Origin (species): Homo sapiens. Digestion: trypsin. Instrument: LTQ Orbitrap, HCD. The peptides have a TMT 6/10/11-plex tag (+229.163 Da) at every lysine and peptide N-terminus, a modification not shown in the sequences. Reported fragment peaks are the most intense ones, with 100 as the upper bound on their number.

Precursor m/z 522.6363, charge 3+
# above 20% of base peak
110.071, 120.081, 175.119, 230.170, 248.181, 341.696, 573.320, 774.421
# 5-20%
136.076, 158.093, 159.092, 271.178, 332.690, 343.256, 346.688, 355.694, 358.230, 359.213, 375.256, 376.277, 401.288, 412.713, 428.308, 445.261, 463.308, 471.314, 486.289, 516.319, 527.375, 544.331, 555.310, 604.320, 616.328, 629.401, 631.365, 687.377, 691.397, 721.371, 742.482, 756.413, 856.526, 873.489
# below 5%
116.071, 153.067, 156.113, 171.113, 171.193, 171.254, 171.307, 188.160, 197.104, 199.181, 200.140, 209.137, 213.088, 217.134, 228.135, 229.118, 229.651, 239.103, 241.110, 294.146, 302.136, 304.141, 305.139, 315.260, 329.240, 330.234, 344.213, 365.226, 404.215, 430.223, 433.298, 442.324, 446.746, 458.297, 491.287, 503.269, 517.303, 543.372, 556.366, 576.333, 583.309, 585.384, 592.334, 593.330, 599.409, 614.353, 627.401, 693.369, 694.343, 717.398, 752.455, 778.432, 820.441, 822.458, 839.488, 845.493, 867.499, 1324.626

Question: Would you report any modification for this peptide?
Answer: Modifications to report: none.

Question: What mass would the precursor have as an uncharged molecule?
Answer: 1564.887 Da, i.e. (m/z − 1.00728) × 3.

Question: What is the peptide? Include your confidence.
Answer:
* QQSHNILDLLR (confident)

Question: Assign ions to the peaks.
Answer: 110.07 immonium H | 158.09 y1-NH3 | 175.12 y1 | 230.17 intact tag | 271.18 y2-NH3 | 330.23 a1 | 346.69 b4-H2O^2+ | 355.69 b4^2+ | 358.23 b1 | 401.29 y3 | 412.71 b5^2+ | 458.30 a2 | 486.29 b2 | 516.32 y4 | 555.31 b3-H2O | 573.32 b3 | 583.31 b8^2+ | 629.40 y5 | 742.48 y6 | 856.53 y7